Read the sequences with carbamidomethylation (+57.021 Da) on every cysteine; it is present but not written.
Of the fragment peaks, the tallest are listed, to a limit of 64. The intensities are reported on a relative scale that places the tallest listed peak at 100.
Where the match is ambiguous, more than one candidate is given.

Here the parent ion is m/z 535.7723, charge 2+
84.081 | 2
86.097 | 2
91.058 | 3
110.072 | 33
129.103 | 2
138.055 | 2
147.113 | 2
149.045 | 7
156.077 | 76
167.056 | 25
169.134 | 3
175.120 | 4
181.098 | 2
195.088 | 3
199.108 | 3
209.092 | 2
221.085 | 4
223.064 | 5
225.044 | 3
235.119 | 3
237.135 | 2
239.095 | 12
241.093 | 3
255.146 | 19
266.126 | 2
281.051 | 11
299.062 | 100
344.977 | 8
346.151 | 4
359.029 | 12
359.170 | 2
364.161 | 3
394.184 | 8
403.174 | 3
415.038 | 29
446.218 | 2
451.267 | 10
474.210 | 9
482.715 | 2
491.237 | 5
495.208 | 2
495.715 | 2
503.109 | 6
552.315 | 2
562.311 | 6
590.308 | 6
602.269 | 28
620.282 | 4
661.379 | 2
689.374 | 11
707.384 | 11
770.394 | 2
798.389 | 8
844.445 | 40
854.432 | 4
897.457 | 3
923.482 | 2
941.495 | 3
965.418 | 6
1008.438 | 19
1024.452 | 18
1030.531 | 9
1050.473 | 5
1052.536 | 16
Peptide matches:
  EPHGAQPVVH, confident
Modified residues: none | Formula: C47H71N15O14 | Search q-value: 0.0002 | Organism: Enterobacter cloacae | Residues the ladder does not order: G4-Q6
Peak assignments: Imm-H at 110.07, y1 at 156.08, int. HG at 195.09, a2 at 199.11, b2-H2O at 209.09, int. PH at 235.12, y2-H2O at 237.14, y2 at 255.15, int. HGA at 266.13, b3-H2O at 346.15, b7++ at 359.17, b3 at 364.16, int. HGAQ at 394.18, b4-H2O at 403.17, y4 at 451.27, b5-H2O at 474.21, int. PHGAQ at 491.24, b6-H2O at 602.27, b6 at 620.28, y7 at 707.38, b8-H2O at 798.39, y8 at 844.45, b9-H2O at 897.46, y9 at 941.50

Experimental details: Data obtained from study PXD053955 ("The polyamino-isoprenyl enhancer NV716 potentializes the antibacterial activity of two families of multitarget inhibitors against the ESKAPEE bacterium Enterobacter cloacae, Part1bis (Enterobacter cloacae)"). Sample from Enterobacter cloacae. Sample details: strain: ATCC 23355; material: cell lysate; extract: streptavidin enrichment of click-labelled proteins. The protease used was trypsin. Note that the instrument was Q Exactive Plus. Multiply charged fragments may be listed at their singly charged m/z, since the data were charge-deconvoluted.